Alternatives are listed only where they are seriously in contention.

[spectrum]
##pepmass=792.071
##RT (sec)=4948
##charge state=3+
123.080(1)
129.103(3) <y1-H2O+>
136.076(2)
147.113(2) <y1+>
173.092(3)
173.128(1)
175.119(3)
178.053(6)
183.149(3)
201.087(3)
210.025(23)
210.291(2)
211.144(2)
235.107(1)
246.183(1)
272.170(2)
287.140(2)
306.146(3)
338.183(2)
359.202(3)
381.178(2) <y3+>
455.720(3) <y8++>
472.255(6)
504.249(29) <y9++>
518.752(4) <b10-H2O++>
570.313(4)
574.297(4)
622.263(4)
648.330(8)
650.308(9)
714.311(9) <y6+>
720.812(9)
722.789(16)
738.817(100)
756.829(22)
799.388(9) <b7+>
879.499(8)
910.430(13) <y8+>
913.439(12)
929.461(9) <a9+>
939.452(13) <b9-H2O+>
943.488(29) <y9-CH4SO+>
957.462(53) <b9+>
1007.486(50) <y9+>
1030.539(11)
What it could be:
- VLGREEDGTPILSPPVVM[Oxidation]SM[Oxidation]SK, probability 0.90
Modifications: oxidation on M18 and oxidation on M20
Molecular formula: C101H172N26O35S2
Calculated mass: 2373.1920 Da
Bond coverage: 7 of 21
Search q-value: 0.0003
Protein: Ysc84 actin-binding domain-containing protein (CHLRE_12g541400v5, A0A2K3D6V9)
Location: 67-88
Taxon: Chlamydomonas reinhardtii
Neutral mass: 2373.191 Da
Order taken from the database: V1-D7, G8-T9, P10-S13, P15-V16, V17-S19, M20-S21

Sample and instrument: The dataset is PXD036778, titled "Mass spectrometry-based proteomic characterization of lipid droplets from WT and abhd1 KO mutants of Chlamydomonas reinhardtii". The biological source of the sample is Chlamydomonas reinhardtii. Lipid droplets were isolated from nitrogen-starved Chlamydomonas reinhardtii wild type and two abhd1 insertional knockout mutants. Label-free proteomics compares the LD protein composition between the mutants and wild type, with three replicates each. Sample details: material: isolated lipid droplets; treatment: nitrogen starvation; genotype: abhd1-1 knockout. The digestion used trypsin. Source instrument: Q Exactive HF.